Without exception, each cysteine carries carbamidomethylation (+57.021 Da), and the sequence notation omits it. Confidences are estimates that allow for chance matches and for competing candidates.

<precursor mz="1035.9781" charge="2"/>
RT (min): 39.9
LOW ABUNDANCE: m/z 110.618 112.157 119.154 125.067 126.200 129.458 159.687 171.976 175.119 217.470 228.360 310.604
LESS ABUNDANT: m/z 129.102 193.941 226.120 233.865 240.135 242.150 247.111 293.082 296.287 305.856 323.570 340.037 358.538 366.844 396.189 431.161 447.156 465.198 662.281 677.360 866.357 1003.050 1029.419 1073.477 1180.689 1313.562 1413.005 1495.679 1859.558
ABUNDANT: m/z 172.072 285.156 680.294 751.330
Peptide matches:
1) GNLQVM(ox)VGNLYDAPGM(diox)ESK 40%
Precursor neutral mass: 2069.942 Da
Peak labels: y(6) = 680.294; y(7) = 751.330; b(3) = 285.156; b(2) = 172.072; y(8) = 866.357; y(9) = 1029.419; internal LQ = 242.150; y(6)-H2O = 662.281; y(12) = 1313.562; internal PGM(diox)E = 447.156; internal VM(ox) = 247.111; y(14)-CH4SO = 1495.679; internal APG = 226.120; b(4)-NH3 = 396.189; internal M(diox)E = 293.082; y(1)-H2O = 129.102

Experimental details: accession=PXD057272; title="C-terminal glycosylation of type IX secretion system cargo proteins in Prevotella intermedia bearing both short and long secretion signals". Sample source (organism): Prevotella intermedia ATCC 25611 = DSM 20706. Sample details: strain: ATCC 25611; medium: brain-heart infusion and tryptic soy broth with hemin, vitamin K and cysteine; time: 24 h growth. For digestion, trypsin was used. Spectra were acquired on Orbitrap Fusion Lumos.